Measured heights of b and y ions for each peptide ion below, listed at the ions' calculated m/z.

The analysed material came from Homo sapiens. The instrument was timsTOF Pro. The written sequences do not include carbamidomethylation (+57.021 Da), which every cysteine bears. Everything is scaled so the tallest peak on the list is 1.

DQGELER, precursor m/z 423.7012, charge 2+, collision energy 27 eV
(301.114) 0.02 = b3
(304.162) 0.23 = y2
(417.246) 0.23 = y3
(430.157) 0.03 = b4
(546.288) 0.22 = y4
(603.310) 1.00 = y5
(731.368) 0.19 = y6

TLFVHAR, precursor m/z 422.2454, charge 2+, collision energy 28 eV
(246.156) 0.34 = y2
(362.207) 0.44 = b3
(383.215) 0.34 = y3
(482.283) 0.40 = y4
(598.335) 0.28 = b5
(629.352) 1.00 = y5
(742.436) 0.37 = y6

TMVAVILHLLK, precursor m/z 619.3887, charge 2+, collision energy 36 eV
(332.164) 0.66 = b3
(403.201) 1.00 = b4
(510.340) 0.50 = y4
(736.508) 0.55 = y6
(835.576) 0.69 = y7
(906.614) 0.87 = y8
(1005.682) 0.32 = y9

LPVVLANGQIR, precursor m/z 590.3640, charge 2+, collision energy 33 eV
(211.144) 0.03 = b2
(288.203) 0.06 = y2
(310.213) 0.09 = b3
(409.281) 0.14 = b4
(416.262) 0.02 = y3
(473.283) 0.02 = y4
(522.365) 0.04 = b5
(587.326) 0.12 = y5
(593.402) 0.05 = b6
(658.363) 0.54 = y6
(707.445) 0.03 = b7
(764.466) 0.01 = b8
(771.447) 1.00 = y7
(870.516) 0.77 = y8
(892.525) 0.02 = b9
(969.584) 0.33 = y9
(1066.637) 0.01 = y10

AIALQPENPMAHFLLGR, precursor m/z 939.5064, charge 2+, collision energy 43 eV
(256.166) 0.73 = b3
(345.224) 1.00 = y3
(458.309) 0.80 = y4
(497.308) 0.96 = b5
(605.377) 0.56 = y5
(742.436) 0.93 = y6
(837.446) 0.19 = b8
(1041.566) 0.49 = y9
(1136.577) 0.52 = b11
(1155.609) 0.84 = y10
(1273.636) 0.43 = b12
(1284.652) 0.64 = y11
(1381.704) 0.75 = y12

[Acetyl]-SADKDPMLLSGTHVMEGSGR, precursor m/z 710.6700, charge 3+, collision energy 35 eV
(376.194) 0.50 = y4
(436.706) 0.65 = y8 2+
(505.237) 0.35 = y5
(559.256) 0.54 = y11 2+
(615.798) 0.05 = y12 2+
(636.277) 0.35 = y6
(672.340) 0.63 = y13 2+
(735.345) 0.45 = y7
(737.861) 0.40 = y14 2+
(786.387) 1.00 = y15 2+
(813.387) 0.52 = b15 2+
(843.901) 0.43 = y16 2+
(872.404) 0.38 = y8
(907.948) 0.60 = y17 2+
(965.461) 0.49 = y18 2+
(973.452) 0.44 = y9
(1030.474) 0.32 = y10
(1117.505) 0.55 = y11
(1230.590) 0.39 = y12
(1343.674) 0.38 = y13

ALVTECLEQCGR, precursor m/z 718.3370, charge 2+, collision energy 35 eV
(232.140) 0.91 = y2
(284.197) 0.88 = b3
(520.230) 0.18 = y4
(649.272) 0.64 = y5
(762.356) 0.63 = y6
(922.387) 1.00 = y7
(1051.430) 0.72 = y8
(1152.477) 0.34 = y9

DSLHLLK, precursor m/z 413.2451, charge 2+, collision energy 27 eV
(203.066) 0.44 = b2
(260.197) 1.00 = y2
(373.281) 0.56 = y3
(453.209) 0.39 = b4
(510.340) 0.79 = y4
(566.293) 0.35 = b5
(623.424) 0.45 = y5
(679.377) 0.39 = b6
(710.456) 0.19 = y6

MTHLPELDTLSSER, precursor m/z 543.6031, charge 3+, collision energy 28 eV
(370.154) 0.90 = b3
(391.194) 0.78 = y3
(469.226) 0.79 = b8 2+
(478.226) 0.93 = y4
(483.238) 0.48 = b4
(519.750) 0.81 = b9 2+
(591.310) 0.60 = y5
(692.357) 0.62 = y6
(709.334) 1.00 = b6
(807.384) 0.74 = y7
(920.468) 0.47 = y8
(937.445) 0.58 = b8

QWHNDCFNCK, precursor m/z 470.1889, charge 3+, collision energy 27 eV
(307.143) 0.62 = y2
(421.186) 1.00 = y3
(568.255) 0.68 = y4
(681.274) 0.41 = b5
(728.285) 0.73 = y5
(843.312) 0.80 = y6
(957.355) 0.63 = y7

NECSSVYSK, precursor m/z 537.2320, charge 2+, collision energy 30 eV
(234.145) 0.97 = y2
(397.208) 0.97 = y3
(496.277) 0.75 = y4
(583.309) 1.00 = y5
(670.341) 0.70 = y6
(830.371) 0.42 = y7

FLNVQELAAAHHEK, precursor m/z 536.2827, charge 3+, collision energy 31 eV
(261.160) 0.33 = b2
(311.159) 0.49 = y5 2+
(346.677) 0.38 = y6 2+
(375.203) 0.38 = b3
(413.214) 1.00 = y3
(438.738) 0.61 = y8 2+
(474.271) 0.50 = b4
(550.273) 0.29 = y4
(567.289) 0.24 = y10 2+
(602.330) 0.31 = b5
(621.310) 0.50 = y5
(666.346) 0.36 = b12 2+
(673.844) 0.38 = y12 2+
(692.347) 0.25 = y6
(730.386) 0.24 = y13 2+
(731.372) 0.15 = b6
(763.385) 0.37 = y7
(876.469) 0.63 = y8
(915.493) 0.24 = b8
(1005.511) 0.17 = y9
(1133.570) 0.20 = y10
(1194.627) 0.25 = b11

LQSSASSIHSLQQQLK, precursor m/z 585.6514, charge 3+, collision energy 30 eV
(242.150) 0.70 = b2
(260.197) 0.60 = y2
(388.255) 0.65 = y3
(491.277) 0.77 = y8 2+
(516.314) 0.44 = y4
(591.336) 0.44 = y10 2+
(634.852) 1.00 = y11 2+
(644.373) 0.57 = y5
(670.370) 0.57 = y12 2+
(757.402) 0.86 = y14 2+
(757.457) 0.51 = y6
(804.921) 0.08 = b15 2+
(821.431) 0.65 = y15 2+
(844.489) 0.56 = y7
(981.548) 0.31 = y8
(998.490) 0.72 = b10
(1094.632) 0.46 = y9
(1181.664) 0.60 = y10

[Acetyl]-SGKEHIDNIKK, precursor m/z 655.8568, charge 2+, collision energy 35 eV
(275.208) 0.64 = y2
(444.209) 0.72 = b4
(502.335) 0.62 = y4
(581.268) 0.44 = b5
(617.362) 0.49 = y5
(694.352) 0.53 = b6
(730.446) 1.00 = y6
(809.379) 0.23 = b7
(867.505) 0.52 = y7
(923.422) 0.49 = b8
(1036.506) 0.66 = b9
(1164.601) 0.66 = b10